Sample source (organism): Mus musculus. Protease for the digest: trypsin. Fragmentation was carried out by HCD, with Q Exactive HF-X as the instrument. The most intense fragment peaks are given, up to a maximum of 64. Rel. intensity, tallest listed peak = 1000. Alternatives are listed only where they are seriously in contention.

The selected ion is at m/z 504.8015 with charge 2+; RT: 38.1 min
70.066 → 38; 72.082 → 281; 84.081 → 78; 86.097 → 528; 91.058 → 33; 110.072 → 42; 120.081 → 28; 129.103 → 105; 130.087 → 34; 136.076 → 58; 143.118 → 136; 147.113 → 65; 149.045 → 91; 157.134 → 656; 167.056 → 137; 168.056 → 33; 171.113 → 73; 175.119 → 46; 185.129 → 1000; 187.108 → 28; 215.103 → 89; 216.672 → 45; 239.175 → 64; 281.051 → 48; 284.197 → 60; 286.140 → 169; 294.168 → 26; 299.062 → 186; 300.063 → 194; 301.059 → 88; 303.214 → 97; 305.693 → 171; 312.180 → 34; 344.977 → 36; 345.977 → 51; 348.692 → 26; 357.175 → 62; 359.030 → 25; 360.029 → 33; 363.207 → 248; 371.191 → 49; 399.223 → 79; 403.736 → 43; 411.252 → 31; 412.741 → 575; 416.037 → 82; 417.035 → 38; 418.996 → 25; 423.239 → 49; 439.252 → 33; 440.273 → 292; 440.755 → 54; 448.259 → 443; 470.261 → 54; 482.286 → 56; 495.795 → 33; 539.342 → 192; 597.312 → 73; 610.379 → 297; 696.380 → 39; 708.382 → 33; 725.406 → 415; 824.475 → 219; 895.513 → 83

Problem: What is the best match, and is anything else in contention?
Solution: LAVDAVHRK
How sure: 0.99

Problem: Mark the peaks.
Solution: 72.082 = immonium V; 84.081 = immonium K-NH3; 86.097 = immonium L/I; 110.072 = immonium H; 129.103 = y1-H2O; 130.087 = y1-NH3; 143.118 = int AV-CO; 147.113 = y1; 157.134 = a2; 171.113 = int AV; 185.129 = b2; 187.108 = int VD-CO; 215.103 = int VD; 284.197 = b3; 286.140 = int AVD; 294.168 = int HR; 303.214 = y2; 305.693 = y5++; 357.175 = int AVDA; 363.207 = y6++; 399.223 = b4; 403.736 = y7-H2O++; 412.741 = y7++; 439.252 = y8-H2O++; 440.273 = y3; 448.259 = y8++; 470.261 = b5; 495.795 = parent-H2O++; 539.342 = y4; 610.379 = y5; 708.382 = y6-NH3; 725.406 = y6; 824.475 = y7; 895.513 = y8

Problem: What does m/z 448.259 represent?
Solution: It is y8++ at m/z 448.259: the last 8 residues (AVDAVHRK), charge 2+.

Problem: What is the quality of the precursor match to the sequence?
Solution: Calculation gives m/z 504.8011, hence an error of +0.8 ppm.

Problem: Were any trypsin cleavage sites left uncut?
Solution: Count: 1. Location: after R8.